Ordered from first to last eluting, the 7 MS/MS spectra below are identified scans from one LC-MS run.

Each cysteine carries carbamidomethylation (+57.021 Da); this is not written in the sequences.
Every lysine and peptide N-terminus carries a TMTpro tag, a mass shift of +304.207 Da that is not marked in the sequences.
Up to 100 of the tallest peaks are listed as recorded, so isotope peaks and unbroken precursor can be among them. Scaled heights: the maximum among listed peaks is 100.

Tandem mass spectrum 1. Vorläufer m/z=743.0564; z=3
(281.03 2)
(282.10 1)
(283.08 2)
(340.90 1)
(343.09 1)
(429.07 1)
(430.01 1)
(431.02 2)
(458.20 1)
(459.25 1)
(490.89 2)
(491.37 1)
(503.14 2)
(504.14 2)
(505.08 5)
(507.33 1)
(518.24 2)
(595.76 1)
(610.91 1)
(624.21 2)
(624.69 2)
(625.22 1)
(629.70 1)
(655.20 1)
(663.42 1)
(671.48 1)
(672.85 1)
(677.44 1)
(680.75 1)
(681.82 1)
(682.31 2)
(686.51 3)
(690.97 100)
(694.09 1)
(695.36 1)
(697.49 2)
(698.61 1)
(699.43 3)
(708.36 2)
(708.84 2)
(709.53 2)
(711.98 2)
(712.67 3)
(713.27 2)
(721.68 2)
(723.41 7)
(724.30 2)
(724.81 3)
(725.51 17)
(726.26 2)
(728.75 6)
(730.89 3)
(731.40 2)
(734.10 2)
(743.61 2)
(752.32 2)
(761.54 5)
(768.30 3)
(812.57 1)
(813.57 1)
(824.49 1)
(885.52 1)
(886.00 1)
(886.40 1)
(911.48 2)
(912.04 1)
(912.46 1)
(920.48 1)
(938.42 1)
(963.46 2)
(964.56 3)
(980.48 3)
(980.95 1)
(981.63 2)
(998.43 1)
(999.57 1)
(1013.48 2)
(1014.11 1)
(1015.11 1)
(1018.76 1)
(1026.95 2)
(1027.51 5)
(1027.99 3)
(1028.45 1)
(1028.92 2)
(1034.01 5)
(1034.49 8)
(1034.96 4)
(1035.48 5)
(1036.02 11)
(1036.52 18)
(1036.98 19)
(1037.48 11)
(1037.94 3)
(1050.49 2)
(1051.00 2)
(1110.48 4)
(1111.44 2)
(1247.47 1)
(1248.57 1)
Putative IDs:
1) TCTTPSSAHPAPTRPSVR [90%]
Formula: C87[13C]7H156N28[15N]2O30S
Share of listed intensity explained: 6%
Neutral mass: 2226.147 Da
Order not shown by the fragments: T1-T4, P5-A8, P10-V17
Fragment assignments:
m/z 1110.48: b8+
m/z 980.48: y9+
m/z 768.30: b4+
m/z 699.43: b11-H2O++
m/z 490.89: y9++
m/z 1026.95: b17++
m/z 624.21: b9++
m/z 1111.44: b8+ 13C

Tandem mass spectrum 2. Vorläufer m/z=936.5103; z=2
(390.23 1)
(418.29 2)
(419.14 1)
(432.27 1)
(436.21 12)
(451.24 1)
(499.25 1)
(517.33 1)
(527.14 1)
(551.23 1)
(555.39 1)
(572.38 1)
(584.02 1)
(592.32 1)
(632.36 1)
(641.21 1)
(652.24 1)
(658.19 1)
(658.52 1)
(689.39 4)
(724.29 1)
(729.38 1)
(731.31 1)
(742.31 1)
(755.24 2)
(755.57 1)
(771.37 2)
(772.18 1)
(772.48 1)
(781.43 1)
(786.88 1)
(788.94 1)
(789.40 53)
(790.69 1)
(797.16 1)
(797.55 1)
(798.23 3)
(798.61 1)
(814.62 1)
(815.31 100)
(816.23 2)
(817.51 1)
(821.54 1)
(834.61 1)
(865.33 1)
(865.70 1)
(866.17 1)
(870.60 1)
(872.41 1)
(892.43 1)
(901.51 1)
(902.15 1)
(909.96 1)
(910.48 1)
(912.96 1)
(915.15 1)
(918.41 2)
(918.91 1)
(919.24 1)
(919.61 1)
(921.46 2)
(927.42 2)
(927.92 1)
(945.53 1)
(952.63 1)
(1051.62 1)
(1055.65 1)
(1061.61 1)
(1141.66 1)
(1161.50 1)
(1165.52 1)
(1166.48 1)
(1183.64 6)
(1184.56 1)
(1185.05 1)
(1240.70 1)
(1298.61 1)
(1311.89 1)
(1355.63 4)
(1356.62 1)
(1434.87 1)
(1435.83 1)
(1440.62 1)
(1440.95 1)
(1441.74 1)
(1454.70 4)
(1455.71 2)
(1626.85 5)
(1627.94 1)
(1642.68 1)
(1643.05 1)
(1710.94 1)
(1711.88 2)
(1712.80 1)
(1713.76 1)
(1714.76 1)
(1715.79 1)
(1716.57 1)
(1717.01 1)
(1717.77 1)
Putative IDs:
1) IVGDQQPVVAEADAR [90%]
Formula: C74[13C]7H135N21[15N]2O27
Share of listed intensity explained: 32%
Neutral mass: 1871.006 Da
Order not shown by the fragments: G3-D4, Q5-D13, A14-R15
Fragment assignments:
m/z 789.40: a5+
m/z 1183.64: y11+
m/z 1626.85: b13+
m/z 1454.70: y14+
m/z 1355.63: y13+
m/z 689.39: b4+
m/z 418.29: b1+
m/z 1455.71: y14+ 13C
m/z 1184.56: y11+ 13C
m/z 1627.94: b13+ 13C
m/z 419.14: b1+ 13C
m/z 1356.62: y13+ 13C

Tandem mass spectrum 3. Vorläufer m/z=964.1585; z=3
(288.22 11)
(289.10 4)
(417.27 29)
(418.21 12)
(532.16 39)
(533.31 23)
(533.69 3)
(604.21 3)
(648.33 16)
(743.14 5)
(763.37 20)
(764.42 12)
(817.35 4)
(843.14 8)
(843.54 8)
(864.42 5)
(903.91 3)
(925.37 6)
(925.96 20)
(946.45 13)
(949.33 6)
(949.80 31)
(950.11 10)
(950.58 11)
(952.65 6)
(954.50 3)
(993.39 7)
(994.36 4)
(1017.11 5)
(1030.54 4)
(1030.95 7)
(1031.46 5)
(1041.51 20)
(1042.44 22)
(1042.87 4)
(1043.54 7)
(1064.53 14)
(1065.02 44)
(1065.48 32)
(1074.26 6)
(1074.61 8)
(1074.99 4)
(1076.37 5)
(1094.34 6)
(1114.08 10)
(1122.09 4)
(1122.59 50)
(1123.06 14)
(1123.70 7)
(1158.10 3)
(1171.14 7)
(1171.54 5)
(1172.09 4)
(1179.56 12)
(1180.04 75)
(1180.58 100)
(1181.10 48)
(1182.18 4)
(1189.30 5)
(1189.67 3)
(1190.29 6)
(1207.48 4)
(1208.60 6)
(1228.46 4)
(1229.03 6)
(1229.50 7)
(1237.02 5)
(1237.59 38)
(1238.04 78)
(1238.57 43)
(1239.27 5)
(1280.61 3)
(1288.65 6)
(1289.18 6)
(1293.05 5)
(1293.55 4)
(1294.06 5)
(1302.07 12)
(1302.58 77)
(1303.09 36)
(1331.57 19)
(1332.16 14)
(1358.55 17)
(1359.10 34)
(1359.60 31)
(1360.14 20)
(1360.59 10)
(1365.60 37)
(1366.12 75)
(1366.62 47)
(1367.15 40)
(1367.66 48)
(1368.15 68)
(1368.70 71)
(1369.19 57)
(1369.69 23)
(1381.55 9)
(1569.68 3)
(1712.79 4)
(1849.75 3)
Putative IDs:
1) LDDDTETIVTTQGRPISPDDEIR [99%]
Formula: C115[13C]7H201N31[15N]2O47
Share of listed intensity explained: 30%
Neutral mass: 2889.454 Da
Order not shown by the fragments: V9-R14, P15-I16
Fragment assignments:
m/z 1238.04: b20++
m/z 1302.58: b21++
m/z 1180.04: b19++ or y21++
m/z 532.16: y4+
m/z 1359.10: b22++
m/z 949.80: y17++
m/z 417.27: y3+
m/z 763.37: b4+
m/z 1041.51: y9+
m/z 925.96: b14++
m/z 648.33: b3+
m/z 1064.53: y19++
m/z 1123.06: b18++
m/z 764.42: b4+ 13C
m/z 288.22: y2+
m/z 993.39: b6+
m/z 1074.26: b17++
m/z 1288.65: b9-H2O+
m/z 1094.34: b7+
m/z 1237.02: y22++
m/z 864.42: b5+
m/z 1207.48: b8+
m/z 994.36: b6+ 13C
m/z 1030.54: b16++
m/z 1122.09: y20++
m/z 1189.67: b8-H2O+
m/z 1849.75: b14+

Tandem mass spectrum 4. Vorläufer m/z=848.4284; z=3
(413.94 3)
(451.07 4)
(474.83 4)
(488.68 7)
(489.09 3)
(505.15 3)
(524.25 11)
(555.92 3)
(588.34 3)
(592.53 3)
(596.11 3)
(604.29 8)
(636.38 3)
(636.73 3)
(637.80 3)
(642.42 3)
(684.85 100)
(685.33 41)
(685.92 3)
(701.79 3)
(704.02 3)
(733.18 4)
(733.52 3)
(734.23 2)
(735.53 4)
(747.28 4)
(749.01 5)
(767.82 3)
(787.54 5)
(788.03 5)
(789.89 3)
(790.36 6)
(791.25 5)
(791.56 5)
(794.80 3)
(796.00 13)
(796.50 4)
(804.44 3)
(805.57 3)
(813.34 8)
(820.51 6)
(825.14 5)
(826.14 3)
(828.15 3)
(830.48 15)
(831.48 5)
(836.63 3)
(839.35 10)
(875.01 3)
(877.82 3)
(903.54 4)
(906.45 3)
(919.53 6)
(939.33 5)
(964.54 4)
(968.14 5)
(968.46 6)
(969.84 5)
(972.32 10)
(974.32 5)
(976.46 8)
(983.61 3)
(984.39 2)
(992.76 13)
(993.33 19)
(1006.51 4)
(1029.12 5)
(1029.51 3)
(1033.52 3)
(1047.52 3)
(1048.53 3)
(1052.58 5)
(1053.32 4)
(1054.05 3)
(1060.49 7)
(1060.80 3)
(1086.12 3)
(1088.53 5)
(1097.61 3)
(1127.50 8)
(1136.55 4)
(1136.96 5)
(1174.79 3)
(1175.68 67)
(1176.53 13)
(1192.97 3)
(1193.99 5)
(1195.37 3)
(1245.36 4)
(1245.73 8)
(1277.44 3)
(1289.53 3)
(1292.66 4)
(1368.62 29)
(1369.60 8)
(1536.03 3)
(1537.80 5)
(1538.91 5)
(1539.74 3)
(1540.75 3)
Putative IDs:
1) ELGEGWAQPPSPSAATEASTPR [90%]
Formula: C104[13C]7H172N28[15N]2O38
Share of listed intensity explained: 37%
Neutral mass: 2542.263 Da
Order not shown by the fragments: E1-G3, E4-G5, P10-R22
Fragment assignments:
m/z 684.85: y14++
m/z 1175.68: b8+
m/z 1368.62: y14+
m/z 1176.53: b8+ 13C
m/z 524.25: b7++
m/z 1127.50: b20-H2O++
m/z 976.46: b6+
m/z 604.29: b3+
m/z 790.36: b5+
m/z 636.38: y13++
m/z 1047.52: b7+
m/z 1029.51: b7-H2O+

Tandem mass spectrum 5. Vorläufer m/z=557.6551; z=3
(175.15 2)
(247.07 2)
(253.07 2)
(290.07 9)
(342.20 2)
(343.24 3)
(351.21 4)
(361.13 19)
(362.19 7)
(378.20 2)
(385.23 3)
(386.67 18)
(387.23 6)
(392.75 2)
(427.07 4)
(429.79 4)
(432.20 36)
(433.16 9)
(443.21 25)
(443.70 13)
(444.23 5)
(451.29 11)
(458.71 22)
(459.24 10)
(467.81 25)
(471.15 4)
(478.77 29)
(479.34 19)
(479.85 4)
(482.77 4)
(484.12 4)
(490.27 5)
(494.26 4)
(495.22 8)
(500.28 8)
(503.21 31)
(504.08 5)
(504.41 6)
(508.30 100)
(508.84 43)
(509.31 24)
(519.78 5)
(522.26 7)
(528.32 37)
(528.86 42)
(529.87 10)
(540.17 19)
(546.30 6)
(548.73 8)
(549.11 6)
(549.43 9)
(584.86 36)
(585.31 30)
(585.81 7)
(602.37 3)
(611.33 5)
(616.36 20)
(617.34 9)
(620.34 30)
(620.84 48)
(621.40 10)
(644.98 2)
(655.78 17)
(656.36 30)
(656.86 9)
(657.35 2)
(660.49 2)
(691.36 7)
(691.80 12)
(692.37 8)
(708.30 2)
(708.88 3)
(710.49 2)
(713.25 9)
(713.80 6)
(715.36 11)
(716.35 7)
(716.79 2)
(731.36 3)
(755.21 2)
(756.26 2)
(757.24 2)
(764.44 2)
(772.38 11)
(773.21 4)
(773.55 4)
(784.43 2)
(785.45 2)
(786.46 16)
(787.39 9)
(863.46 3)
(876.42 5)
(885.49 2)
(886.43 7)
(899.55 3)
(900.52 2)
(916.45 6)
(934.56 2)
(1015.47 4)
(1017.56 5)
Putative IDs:
1) GQPNAIAVLAAADR [90%]
Formula: C66[13C]7H124N20[15N]2O22
Share of listed intensity explained: 35%
Neutral mass: 1669.943 Da
Order not shown by the fragments: G1-Q2, P3-A5
Fragment assignments:
m/z 620.84: b10++
m/z 528.32: b8++
m/z 432.20: y4+
m/z 584.86: b9++
m/z 503.21: y5+
m/z 656.36: b11++
m/z 478.77: b7++
m/z 616.36: y6+
m/z 361.13: y3+
m/z 786.46: y8+
m/z 715.36: y7+
m/z 772.38: b5+
m/z 290.07: y2+
m/z 617.34: y6+ 13C
m/z 433.16: y4+ 13C
m/z 787.39: y8+ 13C
m/z 691.36: b12++
m/z 716.35: y7+ 13C
m/z 504.08: y5+ 13C
m/z 490.27: b2+
m/z 773.21: b5+ 13C
m/z 343.24: y3-H2O+
m/z 899.55: y9+
m/z 175.15: y1+
m/z 885.49: b6+

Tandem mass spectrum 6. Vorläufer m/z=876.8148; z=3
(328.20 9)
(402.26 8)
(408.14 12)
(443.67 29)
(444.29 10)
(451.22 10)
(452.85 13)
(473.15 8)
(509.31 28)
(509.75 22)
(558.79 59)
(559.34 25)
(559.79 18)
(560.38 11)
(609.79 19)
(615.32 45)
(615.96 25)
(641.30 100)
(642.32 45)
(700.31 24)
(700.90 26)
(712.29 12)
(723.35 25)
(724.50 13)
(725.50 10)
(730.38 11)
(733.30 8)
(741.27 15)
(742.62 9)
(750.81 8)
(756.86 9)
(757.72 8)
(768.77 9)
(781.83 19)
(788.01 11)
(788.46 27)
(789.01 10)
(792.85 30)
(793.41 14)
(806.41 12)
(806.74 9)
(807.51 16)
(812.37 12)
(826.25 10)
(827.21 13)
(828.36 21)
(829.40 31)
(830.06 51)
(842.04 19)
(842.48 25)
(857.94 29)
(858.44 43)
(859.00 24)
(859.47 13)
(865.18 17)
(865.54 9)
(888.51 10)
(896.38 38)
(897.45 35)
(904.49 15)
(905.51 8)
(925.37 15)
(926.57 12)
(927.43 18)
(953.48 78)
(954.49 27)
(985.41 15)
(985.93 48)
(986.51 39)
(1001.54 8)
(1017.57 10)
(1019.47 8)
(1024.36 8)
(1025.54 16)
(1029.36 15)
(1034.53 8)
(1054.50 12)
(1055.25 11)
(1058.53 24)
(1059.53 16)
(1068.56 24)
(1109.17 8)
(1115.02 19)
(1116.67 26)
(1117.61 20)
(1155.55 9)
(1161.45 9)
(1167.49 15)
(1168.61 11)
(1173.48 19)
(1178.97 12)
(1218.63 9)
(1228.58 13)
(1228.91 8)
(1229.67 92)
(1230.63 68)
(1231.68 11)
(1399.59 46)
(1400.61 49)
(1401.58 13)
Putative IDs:
1) DGIAATAIVLPFTTGPSAPAGPSGR [90%]
Formula: C111[13C]7H191N29[15N]2O36
Share of listed intensity explained: 40%
Neutral mass: 2627.423 Da
Order not shown by the fragments: D1-A7, P11-F12, P16-S17, P19-A20, G21-R25
Fragment assignments:
m/z 641.30: y7+
m/z 1229.67: b10+
m/z 953.48: y11+
m/z 1230.63: b10+ 13C
m/z 558.79: b9++
m/z 1400.61: y15+ 13C
m/z 1399.59: y15+
m/z 615.32: b10++
m/z 642.32: y7+ 13C
m/z 896.38: y10+
m/z 829.40: b14-H2O++
m/z 954.49: y11+ 13C
m/z 1116.67: b9+
m/z 700.31: y15++
m/z 1117.61: b9+ 13C
m/z 904.49: b7+
m/z 1054.50: y12+
m/z 712.29: y8+
m/z 806.41: y17++
m/z 788.01: b13++
m/z 1017.57: b8+
m/z 756.86: y16++
m/z 1155.55: y13+
m/z 473.15: y5+
m/z 905.51: b7+ 13C

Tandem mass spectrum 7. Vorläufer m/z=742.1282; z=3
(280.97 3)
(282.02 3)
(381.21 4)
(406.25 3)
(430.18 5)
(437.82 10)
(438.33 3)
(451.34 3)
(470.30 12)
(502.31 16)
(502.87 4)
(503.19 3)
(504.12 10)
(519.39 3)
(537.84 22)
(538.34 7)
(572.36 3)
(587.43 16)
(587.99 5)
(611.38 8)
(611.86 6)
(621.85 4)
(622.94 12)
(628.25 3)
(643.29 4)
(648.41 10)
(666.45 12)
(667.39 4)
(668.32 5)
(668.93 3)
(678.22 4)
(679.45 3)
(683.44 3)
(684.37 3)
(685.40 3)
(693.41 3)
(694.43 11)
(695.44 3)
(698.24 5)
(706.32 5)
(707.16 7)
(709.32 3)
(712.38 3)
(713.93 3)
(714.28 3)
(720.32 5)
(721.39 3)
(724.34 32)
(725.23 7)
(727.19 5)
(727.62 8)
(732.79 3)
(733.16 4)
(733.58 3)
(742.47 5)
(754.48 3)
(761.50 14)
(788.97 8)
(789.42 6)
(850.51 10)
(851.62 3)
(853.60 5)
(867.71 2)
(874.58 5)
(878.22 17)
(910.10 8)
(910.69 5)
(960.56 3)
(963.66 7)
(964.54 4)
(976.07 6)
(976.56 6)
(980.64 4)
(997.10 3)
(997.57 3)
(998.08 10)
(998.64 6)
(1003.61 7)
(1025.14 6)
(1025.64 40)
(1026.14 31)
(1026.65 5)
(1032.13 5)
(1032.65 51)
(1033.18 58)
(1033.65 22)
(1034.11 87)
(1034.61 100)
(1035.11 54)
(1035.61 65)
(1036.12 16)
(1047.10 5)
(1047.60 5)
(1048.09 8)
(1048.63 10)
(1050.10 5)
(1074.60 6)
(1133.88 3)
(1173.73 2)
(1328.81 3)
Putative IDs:
1) TIELLEAVALIAGRPVVR [99%]
Formula: C95[13C]7H179N25[15N]2O27
Share of listed intensity explained: 25%
Neutral mass: 2223.363 Da
Order not shown by the fragments: G13-R14, P15-V17
Fragment assignments:
m/z 1025.64: b17++
m/z 537.84: b7++
m/z 878.22: b14++
m/z 587.43: b8++
m/z 502.31: b6++ or b2-NH3+
m/z 761.50: b4+
m/z 666.45: y6-NH3+
m/z 622.94: b9++
m/z 470.30: y4+
m/z 648.41: b3+
m/z 850.51: y8-NH3+
m/z 437.82: b5++
m/z 910.10: y17++
m/z 788.97: y15++
m/z 611.38: y12++
m/z 1003.61: b6+
m/z 1074.60: b7+
m/z 874.58: b5+
m/z 853.60: y16++
m/z 667.39: y6-NH3+ 13C
m/z 980.64: y9+
m/z 519.39: b2+
m/z 851.62: y8-NH3+ 13C
m/z 683.44: y6+
m/z 754.48: y7+
m/z 406.25: b1+
m/z 867.71: y8+
m/z 1173.73: b8+

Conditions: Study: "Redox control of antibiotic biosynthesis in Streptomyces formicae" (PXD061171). The sample under study is from Streptomyces formicae. Sample details: material: whole-cell biomass; medium: SFM agar; time: 5 days growth. The peptides come from proteins digested with trypsin. The instrument was Orbitrap Eclipse, and the fragmentation method was CID. Fragment m/z values are accurate only to about 0.5.